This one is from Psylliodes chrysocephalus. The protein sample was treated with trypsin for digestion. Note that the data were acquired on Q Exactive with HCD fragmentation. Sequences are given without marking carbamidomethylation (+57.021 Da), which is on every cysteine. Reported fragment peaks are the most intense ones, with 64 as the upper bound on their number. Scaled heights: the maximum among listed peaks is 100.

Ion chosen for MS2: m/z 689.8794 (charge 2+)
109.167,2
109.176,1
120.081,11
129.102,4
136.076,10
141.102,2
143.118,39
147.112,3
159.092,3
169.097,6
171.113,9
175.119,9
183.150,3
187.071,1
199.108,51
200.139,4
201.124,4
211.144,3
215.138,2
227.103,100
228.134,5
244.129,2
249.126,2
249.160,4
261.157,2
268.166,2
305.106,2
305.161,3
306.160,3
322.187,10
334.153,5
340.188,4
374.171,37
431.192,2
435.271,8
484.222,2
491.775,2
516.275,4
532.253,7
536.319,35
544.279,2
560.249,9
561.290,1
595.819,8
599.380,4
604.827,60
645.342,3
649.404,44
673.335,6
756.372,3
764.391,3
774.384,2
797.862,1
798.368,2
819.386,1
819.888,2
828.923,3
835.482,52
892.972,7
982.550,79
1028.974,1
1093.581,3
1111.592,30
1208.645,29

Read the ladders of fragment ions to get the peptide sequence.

Neutral precursor mass: 1377.744 Da, from m/z 689.8794 at charge 2+.

For the y series, read from the C-terminus and start from water plus a proton (19.018):
y1 175.119: +156.101 = R
y2 322.187: +147.068 = F
y3 435.271: +113.084 = L/I
y4 536.319: +101.048 = T
y5 649.404: +113.085 = L/I
y6 835.482: +186.078 = W
y7 982.550: +147.068 = F
y8 1111.592: +129.042 = E
y9 1208.645: +97.053 = P
What remains between the final y ion and the whole peptide (MH+)? 170.11 = tentatively A + V, or G + L/I, order unknown

b-ion ladder, read starting at the N-terminus, from a single proton (1.007):
b2 171.113: +170.106 = tentatively A + V, or G + L/I, order unknown
b3 268.166: +97.053 = P
b5 544.279: +276.113 = tentatively E + F, order unknown

From these steps alone: (170.106 Da)PEFWLTLFR. L = Leu or Ile.

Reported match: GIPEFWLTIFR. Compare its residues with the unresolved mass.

GI accounts for the 170.106 gap (calc. 170.106).
Total: 1377.745 Da calculated, 1377.744 Da from the precursor.

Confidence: 99%
Peaks accounted for: 120.081 = immonium F, 143.118 = a2, 159.092 = immonium W, 171.113 = b2, 175.119 = y1, 183.150 = int IP-CO, 199.108 = int PE-CO, 211.144 = int IP, 215.138 = int LT, 227.103 = int PE, 268.166 = b3, 305.161 = y2-NH3, 306.160 = int FW-CO, 322.187 = y2, 334.153 = int FW, 340.188 = int IPE, 374.171 = int PEF, 435.271 = y3, 491.775 = y7²⁺, 536.319 = y4, 544.279 = b5, 560.249 = int PEFW, 595.819 = y9-H2O²⁺, 604.827 = y9²⁺, 649.404 = y5, 673.335 = int PEFWL, 774.384 = int PEFWLT, 835.482 = y6, 982.550 = y7, 1093.581 = y8-H2O, 1111.592 = y8, 1208.645 = y9